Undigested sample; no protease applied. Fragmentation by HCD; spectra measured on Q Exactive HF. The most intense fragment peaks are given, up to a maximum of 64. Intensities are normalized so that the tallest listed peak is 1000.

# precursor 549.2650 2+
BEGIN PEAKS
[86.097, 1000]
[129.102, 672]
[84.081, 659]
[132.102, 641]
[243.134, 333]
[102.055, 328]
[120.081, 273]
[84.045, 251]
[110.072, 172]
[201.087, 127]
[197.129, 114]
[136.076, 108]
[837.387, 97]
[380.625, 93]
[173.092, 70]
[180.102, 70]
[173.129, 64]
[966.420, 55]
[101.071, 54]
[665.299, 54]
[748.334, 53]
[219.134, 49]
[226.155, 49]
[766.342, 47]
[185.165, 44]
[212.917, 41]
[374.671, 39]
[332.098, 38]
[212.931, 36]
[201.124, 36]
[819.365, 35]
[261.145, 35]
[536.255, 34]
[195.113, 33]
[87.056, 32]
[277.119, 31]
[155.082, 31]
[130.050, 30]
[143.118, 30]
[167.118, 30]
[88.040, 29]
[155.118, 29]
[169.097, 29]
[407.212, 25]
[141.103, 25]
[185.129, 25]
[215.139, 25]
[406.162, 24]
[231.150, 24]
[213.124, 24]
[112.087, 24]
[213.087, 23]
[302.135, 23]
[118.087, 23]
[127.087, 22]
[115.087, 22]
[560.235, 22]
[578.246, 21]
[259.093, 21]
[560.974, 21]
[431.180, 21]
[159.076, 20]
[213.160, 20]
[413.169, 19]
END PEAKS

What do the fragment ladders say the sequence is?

The neutral mass is 1096.515 Da for the 2+ precursor at m/z 549.2650.

b series (read from the N-terminus; start 1.007, a proton):
b 407.212: +406.205 = an unassigned stretch
b 536.255: +129.043 = E
b 665.299: +129.044 = E
b 766.342: +101.043 = T
b 837.387: +71.045 = A
b 966.420: +129.033 = E
End of the b ladder to MH+ - H2O: 113.09 = L/I

Reading, N- to C-terminus: <406.205>EETAEL (unresolved stretches are given as masses). L is written for L/I.

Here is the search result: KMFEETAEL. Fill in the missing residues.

KMF accounts for the 406.205 gap (calc. 406.204).
Total: 1096.511 Da calculated, 1096.515 Da from the precursor.

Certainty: very high, 99%
Identified fragments: imm. L/I (86.097), imm. K-17 (84.081), y1 (132.102), y2-18 (243.134), imm. E (102.055), imm. F (120.081), imm. E-18 (84.045), internal AE (201.087), b7 (837.387), internal TA (173.092), b8 (966.420), b5 (665.299), b6-18 (748.334), b6 (766.342), b6-18(2+) (374.671), b7-18 (819.365), y2 (261.145), b4 (536.255), internal FE (277.119), internal TA-18 (155.082), b3 (407.212), internal FEE (406.162), internal ETA (302.135), internal EE (259.093), internal EETA (431.180)